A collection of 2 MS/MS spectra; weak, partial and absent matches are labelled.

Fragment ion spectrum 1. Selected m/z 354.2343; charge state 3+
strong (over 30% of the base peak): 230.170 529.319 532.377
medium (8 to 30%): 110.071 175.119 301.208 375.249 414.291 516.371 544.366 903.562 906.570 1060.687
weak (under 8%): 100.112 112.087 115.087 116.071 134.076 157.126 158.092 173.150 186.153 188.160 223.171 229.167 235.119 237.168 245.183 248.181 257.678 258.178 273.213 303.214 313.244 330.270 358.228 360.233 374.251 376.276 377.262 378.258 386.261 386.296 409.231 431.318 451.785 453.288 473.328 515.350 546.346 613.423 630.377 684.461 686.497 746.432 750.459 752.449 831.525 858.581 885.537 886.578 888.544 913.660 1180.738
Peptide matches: not identified

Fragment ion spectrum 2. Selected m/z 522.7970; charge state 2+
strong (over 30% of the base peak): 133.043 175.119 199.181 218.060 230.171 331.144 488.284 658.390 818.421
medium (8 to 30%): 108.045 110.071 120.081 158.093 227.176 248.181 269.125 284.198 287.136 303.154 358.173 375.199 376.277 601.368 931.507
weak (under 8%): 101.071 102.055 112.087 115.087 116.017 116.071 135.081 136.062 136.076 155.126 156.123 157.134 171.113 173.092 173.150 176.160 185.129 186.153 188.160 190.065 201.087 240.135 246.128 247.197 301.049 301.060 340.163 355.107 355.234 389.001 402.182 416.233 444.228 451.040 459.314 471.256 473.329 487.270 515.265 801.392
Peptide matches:
1. [+229.1629]-QRSGPNR isolated at M+1 (confidence 0.70)
2. [+229.1629]-QRSGPN[+0.9840]R (confidence 0.05)
3. something unlisted (confidence 0.25)
Either deamidation, or the instrument picked a heavier isotope.
Fragment matches under the best match: y1 at 175.119; b3 at 601.368; b4 at 658.390; y1-17 at 158.093; Q immonium at 101.071; R-17 immonium at 112.087; tag ion at 230.171

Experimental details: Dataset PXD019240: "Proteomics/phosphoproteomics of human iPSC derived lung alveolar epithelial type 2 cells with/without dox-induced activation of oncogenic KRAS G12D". The sample comes from Homo sapiens. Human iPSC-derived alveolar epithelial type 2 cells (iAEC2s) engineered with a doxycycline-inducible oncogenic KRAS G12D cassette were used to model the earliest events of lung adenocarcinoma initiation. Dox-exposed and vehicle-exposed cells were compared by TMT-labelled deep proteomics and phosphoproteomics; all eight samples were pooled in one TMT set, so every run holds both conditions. Conditions of this sample: strain: iPSC line with NKX2-1 GFP and SFTPC tdTomato reporters; material: iPSC-derived alveolar epithelial type 2 cells; genotype: doxycycline-inducible KRAS G12D in AAVS1; extract: phosphopeptide enrichment; tmt mix: doxycycline vs vehicle. Enzyme used for proteolysis: trypsin. Data acquired on Q Exactive HF-X. Note that fragments of known charge are reported as if singly charged.